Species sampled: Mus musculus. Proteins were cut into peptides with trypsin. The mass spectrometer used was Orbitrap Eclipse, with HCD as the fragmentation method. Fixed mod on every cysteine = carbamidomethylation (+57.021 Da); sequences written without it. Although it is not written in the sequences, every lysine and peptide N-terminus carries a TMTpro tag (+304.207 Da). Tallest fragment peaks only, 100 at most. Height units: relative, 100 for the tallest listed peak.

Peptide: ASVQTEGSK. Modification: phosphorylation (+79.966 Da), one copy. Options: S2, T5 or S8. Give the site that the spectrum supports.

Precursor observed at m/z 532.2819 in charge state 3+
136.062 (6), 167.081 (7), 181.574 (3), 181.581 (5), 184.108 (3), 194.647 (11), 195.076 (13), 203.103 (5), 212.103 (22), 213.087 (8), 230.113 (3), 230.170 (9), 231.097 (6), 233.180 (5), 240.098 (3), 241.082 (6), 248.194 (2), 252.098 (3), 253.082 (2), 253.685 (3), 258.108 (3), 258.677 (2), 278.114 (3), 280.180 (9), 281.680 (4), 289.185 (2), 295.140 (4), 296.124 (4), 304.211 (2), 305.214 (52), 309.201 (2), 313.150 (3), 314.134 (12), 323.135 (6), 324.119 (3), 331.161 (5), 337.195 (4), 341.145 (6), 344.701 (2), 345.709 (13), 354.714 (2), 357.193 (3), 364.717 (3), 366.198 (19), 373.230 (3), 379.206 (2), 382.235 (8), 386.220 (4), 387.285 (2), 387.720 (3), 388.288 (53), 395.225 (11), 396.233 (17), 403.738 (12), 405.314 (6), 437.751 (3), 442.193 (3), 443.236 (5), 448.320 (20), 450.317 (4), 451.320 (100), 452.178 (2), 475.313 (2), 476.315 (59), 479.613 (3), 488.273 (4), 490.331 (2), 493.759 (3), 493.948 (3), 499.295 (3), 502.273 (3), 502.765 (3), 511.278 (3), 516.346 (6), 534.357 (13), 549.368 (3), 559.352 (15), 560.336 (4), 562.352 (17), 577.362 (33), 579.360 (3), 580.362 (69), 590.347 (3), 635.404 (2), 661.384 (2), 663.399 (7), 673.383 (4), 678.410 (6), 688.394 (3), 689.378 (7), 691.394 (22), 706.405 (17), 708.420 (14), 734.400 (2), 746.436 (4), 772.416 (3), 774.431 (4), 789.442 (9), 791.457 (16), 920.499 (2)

Supporting ion data: b5 at 791.457 and b6 at 920.499. Fit: S8, not T5. Judged by b3 at 562.352, b5 at 791.457 and b6 at 920.499, the fit is to S8 and not to S2. The modified site is S8, giving ASVQTEGS[Phospho]K.

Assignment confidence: 95%
Peak labels:
451.320 y1
562.352 b3
791.457 b5
920.499 b6
577.362 y3-H3PO4
289.185 y3-H3PO4++
706.405 y4-H3PO4
673.383 b4-NH3
774.431 b5-NH3
534.357 a3
305.214 tag ion